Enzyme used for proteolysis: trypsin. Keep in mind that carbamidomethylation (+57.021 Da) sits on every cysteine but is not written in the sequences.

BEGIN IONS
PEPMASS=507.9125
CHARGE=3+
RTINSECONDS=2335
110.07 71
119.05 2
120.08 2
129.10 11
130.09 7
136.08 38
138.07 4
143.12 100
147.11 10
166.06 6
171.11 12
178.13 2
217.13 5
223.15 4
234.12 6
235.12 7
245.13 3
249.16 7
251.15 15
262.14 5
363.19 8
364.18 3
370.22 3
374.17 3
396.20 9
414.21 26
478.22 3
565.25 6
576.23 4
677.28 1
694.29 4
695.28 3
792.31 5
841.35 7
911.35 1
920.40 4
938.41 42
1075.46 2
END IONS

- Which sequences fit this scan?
  GLYLHPFESDTDK, 0.99

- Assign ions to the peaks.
  147.11 = y1; 262.14 = y2; 363.19 = y3; 478.22 = y4; 565.25 = y5; 694.29 = y6; 841.35 = y7; 938.41 = y8; 1075.46 = y9; 171.11 = b2; 129.10 = y1-H2O; 130.09 = y1-NH3; 920.40 = y8-H2O; 143.12 = a2; 217.13 = int(PF-CO); 223.15 = int(LH-CO); 235.12 = int(HP); 245.13 = int(PF); 251.15 = int(LH); 374.17 = int(PFE); 414.21 = int(YLH); 576.23 = int(PFESD); 677.28 = int(PFESDT); 110.07 = Imm-H; 120.08 = Imm-F; 136.08 = Imm-Y